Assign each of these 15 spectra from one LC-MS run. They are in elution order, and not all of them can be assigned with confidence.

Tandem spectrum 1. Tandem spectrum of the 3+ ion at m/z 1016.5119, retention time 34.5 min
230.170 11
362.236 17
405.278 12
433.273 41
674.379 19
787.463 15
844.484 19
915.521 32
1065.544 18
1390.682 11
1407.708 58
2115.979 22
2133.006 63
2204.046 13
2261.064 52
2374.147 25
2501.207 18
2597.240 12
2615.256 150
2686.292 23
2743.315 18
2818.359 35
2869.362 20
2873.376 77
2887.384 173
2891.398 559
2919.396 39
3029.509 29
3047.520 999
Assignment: [TMTpro]-GAP[Oxidation]GAIGAP[Oxidation]GPAGASGDRGEAGAAGPSGPAGPR [very low, 35%]
Neutral mass: 3046.514 Da
Fragment annotation:
1065.544	y13
1407.708	y16
2133.006	y25
2204.046	y26
2261.064	y27
2374.147	y28
2615.256	y31
2686.292	y32
362.236	b1
433.273	b2
674.379	b5
787.463	b6
844.484	b7
915.521	b8
1390.682	y16-NH3
2115.979	y25-NH3
2597.240	y31-H2O
405.278	a2
3047.520	precursor

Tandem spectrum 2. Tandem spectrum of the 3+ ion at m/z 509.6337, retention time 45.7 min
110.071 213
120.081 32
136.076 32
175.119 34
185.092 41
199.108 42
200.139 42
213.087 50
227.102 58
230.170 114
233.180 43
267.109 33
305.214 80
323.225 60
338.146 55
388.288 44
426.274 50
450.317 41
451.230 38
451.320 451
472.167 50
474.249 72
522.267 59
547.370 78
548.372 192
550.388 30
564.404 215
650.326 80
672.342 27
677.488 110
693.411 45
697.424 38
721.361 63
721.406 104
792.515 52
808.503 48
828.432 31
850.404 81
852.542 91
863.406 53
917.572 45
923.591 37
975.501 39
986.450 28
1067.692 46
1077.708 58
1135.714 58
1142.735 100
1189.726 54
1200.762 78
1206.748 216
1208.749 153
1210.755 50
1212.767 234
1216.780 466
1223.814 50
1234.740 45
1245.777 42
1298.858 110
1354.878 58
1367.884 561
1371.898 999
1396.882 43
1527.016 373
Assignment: EHALAQAELLK[TMTpro] [very high, 99%]
Molecular formula: C62[13C]7H116N16[15N]2O20
Organism: Rattus norvegicus
Neutral mass: 1525.879 Da
Fragment annotation:
451.320	y1
564.404	y2
677.488	y3
267.109	b2
338.146	b3
451.230	b4
522.267	b5
650.326	b6
721.361	b7
850.404	b8
110.071	immonium H
305.214	intact tag

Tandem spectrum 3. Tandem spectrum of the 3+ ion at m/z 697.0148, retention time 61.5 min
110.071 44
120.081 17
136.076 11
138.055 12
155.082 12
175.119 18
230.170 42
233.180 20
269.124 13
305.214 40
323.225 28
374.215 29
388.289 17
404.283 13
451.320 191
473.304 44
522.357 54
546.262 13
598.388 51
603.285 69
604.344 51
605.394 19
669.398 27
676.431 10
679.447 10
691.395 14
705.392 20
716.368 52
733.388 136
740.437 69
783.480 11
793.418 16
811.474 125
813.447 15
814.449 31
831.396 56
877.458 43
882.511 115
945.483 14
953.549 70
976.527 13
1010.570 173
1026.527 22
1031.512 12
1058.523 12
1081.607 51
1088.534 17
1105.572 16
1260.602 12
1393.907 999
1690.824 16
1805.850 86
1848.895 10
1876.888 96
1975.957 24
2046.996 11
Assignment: [TMTpro]-PAMEPGNGSLDLGGDAAGR [very high, 99%]
Molecular formula: C80[13C]7H142N24[15N]2O31S
Organism: Rattus norvegicus
Neutral mass: 2088.023 Da
Fragment annotation:
175.119	y1
374.215	y4
546.262	y6
603.285	y7
716.368	y8
831.396	y9
1031.512	y11
1088.534	y12
473.304	b2
604.344	b3
733.388	b4
1058.523	b8
705.392	a4
305.214	intact tag

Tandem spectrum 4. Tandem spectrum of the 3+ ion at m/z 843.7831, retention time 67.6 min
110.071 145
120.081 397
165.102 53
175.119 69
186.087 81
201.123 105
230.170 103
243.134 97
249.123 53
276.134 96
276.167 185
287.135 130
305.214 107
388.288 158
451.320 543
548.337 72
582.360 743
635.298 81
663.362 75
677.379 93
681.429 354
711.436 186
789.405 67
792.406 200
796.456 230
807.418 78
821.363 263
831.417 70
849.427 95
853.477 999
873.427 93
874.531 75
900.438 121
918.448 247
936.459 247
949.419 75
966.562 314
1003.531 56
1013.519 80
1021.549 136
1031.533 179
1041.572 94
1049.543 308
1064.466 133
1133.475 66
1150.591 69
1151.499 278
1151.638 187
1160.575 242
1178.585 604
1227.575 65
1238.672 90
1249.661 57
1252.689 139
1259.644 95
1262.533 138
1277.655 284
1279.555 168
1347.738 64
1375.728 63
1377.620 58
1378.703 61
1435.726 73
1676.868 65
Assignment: EDK[TMTpro]DGSLEVTGQLGDVMK[TMTpro] [very high, 99%]
Molecular formula: C95[13C]14H183N23[15N]4O38S
Organism: Rattus norvegicus
Neutral mass: 2528.327 Da
Fragment annotation:
451.320	y1
582.360	y2
681.429	y3
796.456	y4
853.477	y5
966.562	y6
1151.638	y8
1252.689	y9
677.379	b3
792.406	b4
849.427	b5
936.459	b6
1049.543	b7
1178.585	b8
1277.655	b9
1378.703	b10
1435.726	b11
1676.868	b13
831.417	b5-H2O
918.448	b6-H2O
1031.533	b7-H2O
1160.575	b8-H2O
1259.644	b9-H2O
1021.549	a7
1150.591	a8
1249.661	a9
186.087	internal-GQ
201.123	internal-SL
243.134	internal-LE
287.135	internal-TGQ
548.337	internal-DK[TMTpro]
663.362	internal-DK[TMTpro]D
305.214	intact tag

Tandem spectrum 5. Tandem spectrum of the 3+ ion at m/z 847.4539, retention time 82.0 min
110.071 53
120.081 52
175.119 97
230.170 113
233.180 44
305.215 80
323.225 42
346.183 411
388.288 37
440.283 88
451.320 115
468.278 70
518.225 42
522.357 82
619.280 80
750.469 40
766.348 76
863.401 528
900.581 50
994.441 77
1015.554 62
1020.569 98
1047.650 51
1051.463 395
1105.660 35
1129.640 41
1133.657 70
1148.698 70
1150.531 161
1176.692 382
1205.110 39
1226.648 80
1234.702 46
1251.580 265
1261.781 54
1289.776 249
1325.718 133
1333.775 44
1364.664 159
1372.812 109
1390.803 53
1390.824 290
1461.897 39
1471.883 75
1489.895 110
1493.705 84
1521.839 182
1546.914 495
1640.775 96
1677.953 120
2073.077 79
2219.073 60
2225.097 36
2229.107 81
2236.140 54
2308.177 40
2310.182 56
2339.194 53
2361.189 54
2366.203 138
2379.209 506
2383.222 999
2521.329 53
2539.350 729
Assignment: [TMTpro]-YK[TMTpro]FEITVGMPFGTN[Deamidated]GNR [very high, 98%]
Molecular formula: C103[13C]14H180N24[15N]4O32S
Organism: Rattus norvegicus
Neutral mass: 2539.340 Da
Fragment annotation:
175.119	y1
346.183	y3
619.280	y6
766.348	y7
863.401	y8
994.441	y9
1051.463	y10
1150.531	y11
1251.580	y12
1364.664	y13
1493.705	y14
1640.775	y15
2073.077	y16
468.278	b1
900.581	b2
1047.650	b3
1176.692	b4
1289.776	b5
1390.824	b6
1489.895	b7
1546.914	b8
1677.953	b9
1372.812	b6-H2O
1471.883	b7-H2O
440.283	a1
1148.698	a4
1261.781	a5
1461.897	a7
518.225	internal-PFGTN[Deamidated]
120.081	immonium F
305.215	intact tag

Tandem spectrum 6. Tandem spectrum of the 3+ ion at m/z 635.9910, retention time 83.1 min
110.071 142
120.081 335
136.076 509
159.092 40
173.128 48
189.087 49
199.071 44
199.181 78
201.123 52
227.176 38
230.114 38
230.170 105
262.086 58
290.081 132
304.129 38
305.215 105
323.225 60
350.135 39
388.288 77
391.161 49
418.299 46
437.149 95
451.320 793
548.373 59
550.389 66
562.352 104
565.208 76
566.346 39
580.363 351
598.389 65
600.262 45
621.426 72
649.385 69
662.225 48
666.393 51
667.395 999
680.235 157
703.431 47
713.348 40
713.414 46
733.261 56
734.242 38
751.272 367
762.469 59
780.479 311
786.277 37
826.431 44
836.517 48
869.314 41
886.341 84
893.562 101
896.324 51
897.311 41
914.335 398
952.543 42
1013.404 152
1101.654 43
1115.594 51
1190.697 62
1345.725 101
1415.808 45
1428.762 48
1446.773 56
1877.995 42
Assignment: C[Carbamidomethyl]EFQDAYVLLSEK[TMTpro] [very high, 99%]
Molecular formula: C79[13C]7H133N17[15N]2O27S
Neutral mass: 1904.951 Da
Fragment annotation:
451.320	y1
580.363	y2
667.395	y3
780.479	y4
893.562	y5
290.081	b2
437.149	b3
565.208	b4
680.235	b5
751.272	b6
914.335	b7
1013.404	b8
562.352	y2-H2O
649.385	y3-H2O
762.469	y4-H2O
662.225	b5-H2O
733.261	b6-H2O
734.242	b6-NH3
896.324	b7-H2O
897.311	b7-NH3
262.086	a2
886.341	a7
173.128	internal-LS-CO
199.181	internal-LL-CO
201.123	internal-LS
227.176	internal-LL
350.135	internal-DAY
391.161	internal-FQD
120.081	immonium F
136.076	immonium Y
305.215	intact tag

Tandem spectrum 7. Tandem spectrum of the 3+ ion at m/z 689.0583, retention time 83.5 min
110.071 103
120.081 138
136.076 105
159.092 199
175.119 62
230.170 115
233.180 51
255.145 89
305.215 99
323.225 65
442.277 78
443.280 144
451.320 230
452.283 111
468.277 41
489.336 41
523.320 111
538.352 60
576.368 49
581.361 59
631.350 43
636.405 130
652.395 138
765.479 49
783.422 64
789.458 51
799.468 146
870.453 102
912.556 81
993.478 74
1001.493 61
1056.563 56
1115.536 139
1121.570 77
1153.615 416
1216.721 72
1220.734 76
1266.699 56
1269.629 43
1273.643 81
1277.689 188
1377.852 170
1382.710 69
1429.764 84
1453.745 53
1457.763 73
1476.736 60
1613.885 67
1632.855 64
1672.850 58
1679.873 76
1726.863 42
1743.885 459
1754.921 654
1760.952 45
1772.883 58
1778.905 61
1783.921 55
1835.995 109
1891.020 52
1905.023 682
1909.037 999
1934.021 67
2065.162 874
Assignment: [TMTpro]-FAIYLPPQAESAK[TMTpro] plus a sodium ion in place of a proton (+21.982 Da), site not determined [high, 90%]
Organism: Rattus norvegicus
Neutral mass: 2064.153 Da
Fragment annotation:
451.320	y1
1056.563	y7
1153.615	y8
1266.699	y9
1429.764	y10
1613.885	y12
452.283	b1
523.320	b2
636.405	b3
799.468	b4
912.556	b5
2065.162	precursor
120.081	immonium F
136.076	immonium Y
305.215	intact tag

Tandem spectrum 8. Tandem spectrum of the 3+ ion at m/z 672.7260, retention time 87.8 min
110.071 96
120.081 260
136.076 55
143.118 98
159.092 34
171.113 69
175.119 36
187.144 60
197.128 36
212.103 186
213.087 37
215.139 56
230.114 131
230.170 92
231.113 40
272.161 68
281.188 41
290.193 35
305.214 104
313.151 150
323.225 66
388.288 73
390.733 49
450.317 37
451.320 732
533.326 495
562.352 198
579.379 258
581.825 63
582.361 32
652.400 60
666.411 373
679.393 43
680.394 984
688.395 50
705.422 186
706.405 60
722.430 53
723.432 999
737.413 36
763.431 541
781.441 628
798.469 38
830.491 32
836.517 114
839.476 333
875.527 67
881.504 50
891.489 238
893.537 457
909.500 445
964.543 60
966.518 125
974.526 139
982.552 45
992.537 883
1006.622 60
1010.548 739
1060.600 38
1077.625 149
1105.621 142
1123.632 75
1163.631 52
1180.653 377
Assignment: [TMTpro]-N[Deamidated]LFTQTLGLGSQK[TMTpro] [very high, 98%]
Molecular formula: C78[13C]14H152N18[15N]4O27
Organism: Rattus norvegicus
Neutral mass: 2015.156 Da
Fragment annotation:
451.320	y1
579.379	y2
290.193	y2^2+
666.411	y3
723.432	y4
836.517	y5
893.537	y6
1006.622	y7
533.326	b2
680.394	b3
781.441	b4
909.500	b5
1010.548	b6
1123.632	b7
1180.653	b8
562.352	y2-NH3
705.422	y4-H2O
706.405	y4-NH3
875.527	y6-H2O
763.431	b4-H2O
891.489	b5-H2O
992.537	b6-H2O
1105.621	b7-H2O
1163.631	b8-NH3
652.400	a3
881.504	a5
982.552	a6
143.118	internal-LG-CO
171.113	internal-LG
187.144	internal-TL-CO
197.128	internal-TL-H2O
212.103	internal-TQ-H2O
215.139	internal-TL
230.114	internal-TQ
272.161	internal-TLG
120.081	immonium F
305.214	intact tag

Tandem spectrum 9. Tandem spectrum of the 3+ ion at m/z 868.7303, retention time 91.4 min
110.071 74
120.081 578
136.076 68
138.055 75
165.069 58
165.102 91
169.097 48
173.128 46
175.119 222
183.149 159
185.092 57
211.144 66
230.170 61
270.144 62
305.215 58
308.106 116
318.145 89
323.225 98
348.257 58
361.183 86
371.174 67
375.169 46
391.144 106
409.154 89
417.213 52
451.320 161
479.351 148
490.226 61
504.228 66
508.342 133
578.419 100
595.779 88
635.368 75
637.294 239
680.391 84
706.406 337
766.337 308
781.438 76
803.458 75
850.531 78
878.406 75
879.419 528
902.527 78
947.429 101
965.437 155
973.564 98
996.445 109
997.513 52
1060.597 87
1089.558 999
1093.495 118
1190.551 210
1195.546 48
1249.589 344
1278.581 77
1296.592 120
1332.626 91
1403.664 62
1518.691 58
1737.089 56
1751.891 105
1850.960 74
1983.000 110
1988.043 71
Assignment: FC[Carbamidomethyl]TLLGGTTADAM[Oxidation]C[Carbamidomethyl]PILEFEADR [high, 90%]
Molecular formula: C111H174N28O38S3
Organism: Rattus norvegicus
Neutral mass: 2603.169 Da
Fragment annotation:
175.119	y1
361.183	y3
490.226	y4
637.294	y5
766.337	y6
879.419	y7
1089.558	y9
1249.589	y10
308.106	b2
409.154	b3
1332.626	y11-CH4SO
1403.664	y12-CH4SO
1518.691	y13-CH4SO
391.144	b3-H2O
504.228	b4-H2O
1190.551	b12-H2O
183.149	internal-PI-CO
211.144	internal-PI
371.174	internal-C[Carbamidomethyl]PI
375.169	internal-C[Carbamidomethyl]TL
120.081	immonium F

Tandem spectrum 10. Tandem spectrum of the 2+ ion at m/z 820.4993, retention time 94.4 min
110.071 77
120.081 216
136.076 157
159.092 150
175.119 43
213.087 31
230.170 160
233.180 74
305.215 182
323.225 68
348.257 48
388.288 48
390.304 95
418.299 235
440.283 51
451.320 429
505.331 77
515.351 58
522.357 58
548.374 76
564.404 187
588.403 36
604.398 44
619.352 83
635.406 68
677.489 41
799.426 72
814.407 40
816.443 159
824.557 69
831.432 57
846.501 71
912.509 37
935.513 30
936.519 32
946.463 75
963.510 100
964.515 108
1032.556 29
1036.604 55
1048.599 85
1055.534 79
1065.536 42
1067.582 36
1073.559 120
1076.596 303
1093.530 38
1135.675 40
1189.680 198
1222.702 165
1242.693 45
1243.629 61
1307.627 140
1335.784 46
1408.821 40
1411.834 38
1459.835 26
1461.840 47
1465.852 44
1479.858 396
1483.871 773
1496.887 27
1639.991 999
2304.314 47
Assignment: [TMTpro]-ISVN[Ammonia-loss]DFIIK[TMTpro] [moderate, 75%]
Neutral mass: 1638.984 Da
Fragment annotation:
451.320	y1
564.404	y2
677.489	y3
824.557	y4
1036.604	y6
1135.675	y7
1222.702	y8
418.299	b1
505.331	b2
604.398	b3
816.443	b5
963.510	b6
1076.596	b7
1189.680	b8
390.304	a1
935.513	a6
1048.599	a7
1639.991	precursor
120.081	immonium F
305.215	intact tag
936.519	a6 isotope
964.515	b6 isotope

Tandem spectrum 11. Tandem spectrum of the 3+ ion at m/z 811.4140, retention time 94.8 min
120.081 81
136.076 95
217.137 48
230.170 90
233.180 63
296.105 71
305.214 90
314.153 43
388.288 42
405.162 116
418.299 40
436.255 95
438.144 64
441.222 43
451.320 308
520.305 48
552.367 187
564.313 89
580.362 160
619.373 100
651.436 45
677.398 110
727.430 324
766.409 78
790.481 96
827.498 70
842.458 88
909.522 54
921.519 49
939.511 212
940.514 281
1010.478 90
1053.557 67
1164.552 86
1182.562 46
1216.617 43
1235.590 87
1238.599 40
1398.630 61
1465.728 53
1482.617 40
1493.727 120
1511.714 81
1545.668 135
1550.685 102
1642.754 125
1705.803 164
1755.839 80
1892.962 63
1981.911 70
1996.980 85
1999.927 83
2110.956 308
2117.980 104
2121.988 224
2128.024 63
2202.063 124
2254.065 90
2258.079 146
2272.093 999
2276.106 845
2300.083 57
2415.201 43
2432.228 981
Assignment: unknown
Neutral mass: 2431.220 Da

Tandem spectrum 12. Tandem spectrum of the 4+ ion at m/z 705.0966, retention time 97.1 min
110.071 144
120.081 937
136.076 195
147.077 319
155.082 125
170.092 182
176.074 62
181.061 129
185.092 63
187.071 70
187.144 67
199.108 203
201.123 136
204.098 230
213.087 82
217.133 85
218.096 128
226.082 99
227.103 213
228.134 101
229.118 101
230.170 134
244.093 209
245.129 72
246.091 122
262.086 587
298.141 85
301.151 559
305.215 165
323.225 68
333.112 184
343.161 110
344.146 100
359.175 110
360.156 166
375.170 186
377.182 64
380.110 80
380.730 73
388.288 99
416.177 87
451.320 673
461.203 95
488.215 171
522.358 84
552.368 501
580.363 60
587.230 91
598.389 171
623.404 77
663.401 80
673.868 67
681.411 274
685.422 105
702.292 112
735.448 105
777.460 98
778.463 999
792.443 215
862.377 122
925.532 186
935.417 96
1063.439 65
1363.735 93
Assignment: NM[Oxidation]IPFDQMTIDDLNEVFPETK[TMTpro] [high, 85%]
Molecular formula: C118[13C]7H194N26[15N]2O41S2
Organism: Rattus norvegicus
Neutral mass: 2816.357 Da
Fragment annotation:
451.320	y1
552.368	y2
681.411	y3
778.463	y4
925.532	y5
262.086	b2
375.170	b3
862.377	b7
663.401	y3-H2O
380.730	y4-H2O^2+
1363.735	y9-NH3
199.108	internal-PE-CO
201.123	internal-ID-CO
217.133	internal-PF-CO
227.103	internal-PE
228.134	internal-LN
229.118	internal-ID
244.093	internal-DQ
245.129	internal-PF
343.161	internal-DLN
344.146	internal-IDD
360.156	internal-PFD
488.215	internal-PFDQ
120.081	immonium F
305.215	intact tag

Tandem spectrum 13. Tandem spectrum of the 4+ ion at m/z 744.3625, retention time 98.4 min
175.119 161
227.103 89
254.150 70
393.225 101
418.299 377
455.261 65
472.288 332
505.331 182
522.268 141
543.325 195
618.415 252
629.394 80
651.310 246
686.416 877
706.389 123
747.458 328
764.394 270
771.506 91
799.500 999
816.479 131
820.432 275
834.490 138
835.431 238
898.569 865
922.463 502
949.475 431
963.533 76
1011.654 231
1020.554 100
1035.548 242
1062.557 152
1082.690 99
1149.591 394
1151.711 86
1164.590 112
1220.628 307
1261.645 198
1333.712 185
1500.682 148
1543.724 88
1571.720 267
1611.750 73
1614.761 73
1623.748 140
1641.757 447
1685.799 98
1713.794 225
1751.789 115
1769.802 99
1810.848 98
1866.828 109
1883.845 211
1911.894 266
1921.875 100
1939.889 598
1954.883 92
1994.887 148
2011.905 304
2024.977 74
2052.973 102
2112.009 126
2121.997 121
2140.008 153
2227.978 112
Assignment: [TMTpro]-LSLESEGANEGAAAAPELSALEEAFR and a calcium ion in place of two protons (+37.947 Da), position not fixed by the fragments [high, 90%]
Organism: Rattus norvegicus
Neutral mass: 2973.421 Da
Fragment annotation:
175.119	y1
393.225	y3
522.268	y4
651.310	y5
764.394	y6
835.431	y7
922.463	y8
1035.548	y9
1164.590	y10
1261.645	y11
1769.802	y17
1883.845	y18
1954.883	y19
2011.905	y20
2227.978	y22
418.299	b1
505.331	b2
618.415	b3
747.458	b4
834.490	b5
963.533	b6
1020.554	b7
1500.682	b12
1571.720	b13
1713.794	b15
1810.848	b16
1939.889	b17
2052.973	b18
2140.008	b19
1751.789	y17-H2O
1866.828	y18-NH3
1994.887	y20-NH3
816.479	b5-H2O
1921.875	b17-H2O
2121.997	b19-H2O
1543.724	a13
1685.799	a15
1911.894	a17
2024.977	a18
2112.009	a19
227.103	internal-PE

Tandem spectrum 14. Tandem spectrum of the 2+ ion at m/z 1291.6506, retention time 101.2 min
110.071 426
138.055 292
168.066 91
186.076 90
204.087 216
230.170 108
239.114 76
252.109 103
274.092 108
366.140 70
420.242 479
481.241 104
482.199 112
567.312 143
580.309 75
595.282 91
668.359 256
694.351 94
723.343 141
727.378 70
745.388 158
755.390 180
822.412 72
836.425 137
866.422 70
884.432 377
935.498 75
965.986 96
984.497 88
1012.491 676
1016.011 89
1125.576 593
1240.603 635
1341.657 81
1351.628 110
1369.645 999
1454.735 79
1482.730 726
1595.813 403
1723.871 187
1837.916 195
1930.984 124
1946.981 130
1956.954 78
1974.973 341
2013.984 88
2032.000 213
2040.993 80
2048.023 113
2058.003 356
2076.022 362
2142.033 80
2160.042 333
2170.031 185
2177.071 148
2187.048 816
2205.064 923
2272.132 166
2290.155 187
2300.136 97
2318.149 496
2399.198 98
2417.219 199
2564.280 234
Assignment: [TMTpro]-DFTSEQIDEILQNHTEIVF [very high, 99%]
Molecular formula: C109[13C]7H177N25[15N]2O39
Organism: Rattus norvegicus
Neutral mass: 2581.287 Da
Fragment annotation:
745.388	y6
420.242	b1
567.312	b2
668.359	b3
755.390	b4
884.432	b5
1012.491	b6
1125.576	b7
1240.603	b8
1369.645	b9
1482.730	b10
1595.813	b11
1723.871	b12
1837.916	b13
1974.973	b14
2076.022	b15
2205.064	b16
2318.149	b17
2417.219	b18
727.378	y6-H2O
866.422	b5-H2O
1351.628	b9-H2O
1956.954	b14-H2O
2058.003	b15-H2O
2187.048	b16-H2O
2300.136	b17-H2O
2399.198	b18-H2O
984.497	a6
1341.657	a9
1454.735	a10
1946.981	a14
2048.023	a15
2177.071	a16
2290.155	a17
239.114	internal-HT
252.109	internal-NH
481.241	internal-HTEI
482.199	internal-NHTE
110.071	immonium H

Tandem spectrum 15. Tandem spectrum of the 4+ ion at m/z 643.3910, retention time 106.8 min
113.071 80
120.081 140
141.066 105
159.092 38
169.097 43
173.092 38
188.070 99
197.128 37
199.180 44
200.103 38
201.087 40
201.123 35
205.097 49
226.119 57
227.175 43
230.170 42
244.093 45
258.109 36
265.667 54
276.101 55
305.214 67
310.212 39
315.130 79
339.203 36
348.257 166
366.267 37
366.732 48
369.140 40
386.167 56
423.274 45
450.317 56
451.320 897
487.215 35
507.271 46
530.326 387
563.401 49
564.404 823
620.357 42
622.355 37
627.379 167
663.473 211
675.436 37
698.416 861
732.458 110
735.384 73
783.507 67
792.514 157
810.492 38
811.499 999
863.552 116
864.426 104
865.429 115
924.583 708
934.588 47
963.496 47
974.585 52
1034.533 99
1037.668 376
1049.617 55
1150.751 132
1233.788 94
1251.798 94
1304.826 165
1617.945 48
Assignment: [TMTpro]-PQPAILLLTAAQDAAEVLK[TMTpro] [very high, 99%]
Molecular formula: C105[13C]14H202N24[15N]4O33
Organism: Rattus norvegicus
Neutral mass: 2569.535 Da
Fragment annotation:
451.320	y1
564.404	y2
663.473	y3
792.514	y4
863.552	y5
934.588	y6
1049.617	y7
530.326	b2
627.379	b3
698.416	b4
811.499	b5
924.583	b6
1037.668	b7
1150.751	b8
1251.798	b9
423.274	y5-H2O^2+
1233.788	b9-H2O
1304.826	b10-H2O
783.507	a5
169.097	internal-PA
173.092	internal-TA
199.180	internal-IL-CO
200.103	internal-AQ
201.087	internal-AE
226.119	internal-QP
227.175	internal-IL
244.093	internal-QD
258.109	internal-DAA
315.130	internal-AQD
386.167	internal-AAQD
305.214	intact tag

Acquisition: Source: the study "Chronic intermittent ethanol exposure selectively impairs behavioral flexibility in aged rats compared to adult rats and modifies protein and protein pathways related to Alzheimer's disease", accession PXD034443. This one is from Rattus norvegicus. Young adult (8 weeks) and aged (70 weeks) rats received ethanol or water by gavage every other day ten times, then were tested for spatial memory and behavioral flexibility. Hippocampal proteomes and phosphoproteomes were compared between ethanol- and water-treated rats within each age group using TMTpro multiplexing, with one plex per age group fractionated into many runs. Conditions of this sample: material: hippocampus; time: young adult (8 weeks old at start); tmt mix: ethanol gavage and water gavage rats; fraction: 16. The digesting enzyme was trypsin. Measured on Q Exactive HF.